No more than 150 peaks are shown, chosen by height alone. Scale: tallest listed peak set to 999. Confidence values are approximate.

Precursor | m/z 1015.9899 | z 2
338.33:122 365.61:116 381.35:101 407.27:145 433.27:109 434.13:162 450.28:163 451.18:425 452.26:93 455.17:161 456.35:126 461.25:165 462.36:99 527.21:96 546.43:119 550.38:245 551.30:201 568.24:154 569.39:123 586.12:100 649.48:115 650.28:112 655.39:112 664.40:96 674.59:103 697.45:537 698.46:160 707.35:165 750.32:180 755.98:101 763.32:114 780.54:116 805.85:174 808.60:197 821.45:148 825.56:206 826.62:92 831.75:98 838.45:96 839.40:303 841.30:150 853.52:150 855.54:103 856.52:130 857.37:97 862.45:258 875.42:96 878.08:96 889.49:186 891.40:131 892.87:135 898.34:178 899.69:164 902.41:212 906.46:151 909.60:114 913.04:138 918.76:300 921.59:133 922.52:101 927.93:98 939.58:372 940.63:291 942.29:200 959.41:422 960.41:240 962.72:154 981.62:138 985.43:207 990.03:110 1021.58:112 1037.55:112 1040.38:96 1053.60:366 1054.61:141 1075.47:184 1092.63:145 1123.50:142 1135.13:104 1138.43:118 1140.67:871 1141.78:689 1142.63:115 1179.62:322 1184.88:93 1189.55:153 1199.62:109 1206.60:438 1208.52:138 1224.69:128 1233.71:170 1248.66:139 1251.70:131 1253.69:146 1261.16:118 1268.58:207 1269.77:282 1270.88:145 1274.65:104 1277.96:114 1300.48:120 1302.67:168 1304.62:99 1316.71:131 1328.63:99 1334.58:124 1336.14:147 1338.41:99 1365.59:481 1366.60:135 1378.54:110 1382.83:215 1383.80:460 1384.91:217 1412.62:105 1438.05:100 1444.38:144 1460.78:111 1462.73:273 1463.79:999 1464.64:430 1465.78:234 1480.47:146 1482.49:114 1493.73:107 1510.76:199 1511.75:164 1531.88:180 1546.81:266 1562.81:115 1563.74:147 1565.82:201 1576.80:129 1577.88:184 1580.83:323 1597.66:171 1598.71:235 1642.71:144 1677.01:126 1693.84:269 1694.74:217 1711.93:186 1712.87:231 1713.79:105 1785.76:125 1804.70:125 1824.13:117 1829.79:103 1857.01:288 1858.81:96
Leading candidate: K[Formyl]YNSQNQSNNQFVLYR (confidence 0.65); else [Formyl]-KYNSQNQSNNQFVLYR (confidence 0.20)
The fragments leave the site open.
Taxon: Homo sapiens; Precursor neutral mass: 2029.965 Da
Matched peaks for the first candidate: y2+ +YR = 338.33 | y3+ +L = 451.18 | y4+ +V = 550.38 | y5+ +F = 697.45 | y6+ +Q = 825.56 | y7+ +N = 939.58 | y8+ +N = 1053.60 | y9+ +S = 1140.67 | y11+ +NQ = 1382.83 | y12+ +Q = 1510.76 | y12++ = 755.98 | y14+ +NS = 1711.93 | b5+ = 649.48 | b6+ +N = 763.32 | b7+ +Q = 891.40 | b10+ +SNN = 1206.60 | b11+ +Q = 1334.58 | b13+ +FV = 1580.83 | b14+ +L = 1693.84 | b15+ +Y = 1857.01 | y3-H2O+ = 433.27 | y7-H2O+ = 921.59 | y10-NH3+ = 1251.70 | y12-NH3+ = 1493.73 | b9-NH3+ = 1075.47 | b10-NH3+ = 1189.55 | b13-NH3+ = 1563.74 | y3+ isotope = 452.26 | y5+ isotope = 698.46 | y6+ isotope = 826.62 | y8+ isotope = 1054.61 | y9+ isotope = 1141.78 | y12+ isotope = 1511.75 | b14+ isotope = 1694.74 | y14+ isotope = 1712.87

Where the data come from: The sample was sourced from Homo sapiens. Plasma proteomics of human participants challenged with wild-type toxigenic or toxin-negative Salmonella Typhi, compared with uninfected baseline samples. The study asks which host proteins are released in response to typhoid toxin during bacteraemia. Cleavage enzyme: trypsin. Which instrument and fragmentation? LTQ Orbitrap Elite and CID. Expect fragment mass errors of up to 0.5 m/z.